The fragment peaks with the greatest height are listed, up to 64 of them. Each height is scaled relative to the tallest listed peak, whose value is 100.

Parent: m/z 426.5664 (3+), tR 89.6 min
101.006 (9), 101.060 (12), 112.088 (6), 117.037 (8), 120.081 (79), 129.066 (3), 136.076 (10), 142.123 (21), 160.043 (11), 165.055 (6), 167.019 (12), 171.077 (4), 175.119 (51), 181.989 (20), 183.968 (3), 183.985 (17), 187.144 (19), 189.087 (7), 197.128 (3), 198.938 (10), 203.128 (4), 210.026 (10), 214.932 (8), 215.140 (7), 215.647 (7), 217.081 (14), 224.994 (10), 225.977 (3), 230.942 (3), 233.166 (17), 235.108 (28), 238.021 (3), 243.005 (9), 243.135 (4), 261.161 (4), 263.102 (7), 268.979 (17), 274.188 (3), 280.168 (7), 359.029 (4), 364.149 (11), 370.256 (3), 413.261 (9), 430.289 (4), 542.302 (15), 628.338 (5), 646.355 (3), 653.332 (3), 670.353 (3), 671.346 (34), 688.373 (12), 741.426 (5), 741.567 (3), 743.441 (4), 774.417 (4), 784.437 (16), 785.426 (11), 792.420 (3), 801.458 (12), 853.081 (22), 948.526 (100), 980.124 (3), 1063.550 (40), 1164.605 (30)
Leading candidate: ITDFLEEVRR [confident]
Modified residues: none
Molecular formula: C56H92N16O18
Theoretical neutral mass: 1276.6776 Da
Mass error: -0.1 ppm
Intensity explained: 65%
Bonds covered: 8 of 9
Measured neutral mass: 1276.677 Da
Order not fixed by the main ion series: V8-R9
Assignments:
mz,ion
948.526,y7
120.081,imm(F)
175.119,y1
1063.550,y8
671.346,y5-NH3
1164.605,y9
235.108,int(DF-CO)
187.144,a2
233.166,int(FL-CO)
784.437,y6-NH3
542.302,y4-NH3
217.081,int(TD)
801.458,y6
688.373,y5
364.149,int(TDF)
413.261,y3-NH3
215.647,y3^2
263.102,int(DF)
189.087,int(TD-CO)
280.168,y4^2
215.140,b2
112.088,imm(R-NH3)
430.289,y3
243.135,int(LE)
261.161,int(FL)
197.128,b2-H2O

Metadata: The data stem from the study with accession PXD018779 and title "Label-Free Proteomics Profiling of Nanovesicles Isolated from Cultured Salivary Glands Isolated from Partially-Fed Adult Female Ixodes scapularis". The sample derives from Ixodes scapularis. Experimental condition: material: salivary gland extracellular vesicles; time: partially fed adult female, 24 hours ex vivo culture; medium: L15C300 vesicle-free medium; extract: sucrose gradient vesicle fraction. Proteolysis: trypsin. MS/MS acquired on Q Exactive HF.